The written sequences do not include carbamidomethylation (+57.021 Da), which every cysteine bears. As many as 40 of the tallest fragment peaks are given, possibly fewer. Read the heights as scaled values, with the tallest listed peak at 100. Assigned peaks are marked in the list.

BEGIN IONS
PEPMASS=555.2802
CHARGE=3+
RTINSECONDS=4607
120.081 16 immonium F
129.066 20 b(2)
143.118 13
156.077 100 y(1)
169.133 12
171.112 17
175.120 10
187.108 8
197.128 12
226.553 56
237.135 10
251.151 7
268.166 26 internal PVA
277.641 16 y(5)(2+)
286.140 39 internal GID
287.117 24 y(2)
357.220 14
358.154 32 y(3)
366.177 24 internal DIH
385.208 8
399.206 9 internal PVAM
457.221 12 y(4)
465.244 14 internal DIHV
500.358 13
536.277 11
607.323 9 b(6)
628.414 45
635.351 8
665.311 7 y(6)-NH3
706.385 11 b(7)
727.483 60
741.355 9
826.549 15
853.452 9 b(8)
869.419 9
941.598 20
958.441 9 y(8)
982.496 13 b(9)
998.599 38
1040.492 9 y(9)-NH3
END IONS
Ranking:
* AGIDIHVFEQPVAMH (confidence 99%)
Modifications: none
Chemical formula: C75H114N20O21S
Theoretical neutral mass: 1662.8188 Da
Intensity explained: 50%
Protein's organism: Fervidobacterium changbaicum
Cleavage: one end was not made by the enzyme
Order not fixed by the main ion series: A1-G2, I3-H6

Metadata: In terms of species, the sample is from Fervidobacterium changbaicum. Sample conditions: strain: CBS-1; genome: CP026721. The digest was prepared with trypsin. Instrument for these spectra: Orbitrap Exploris 480.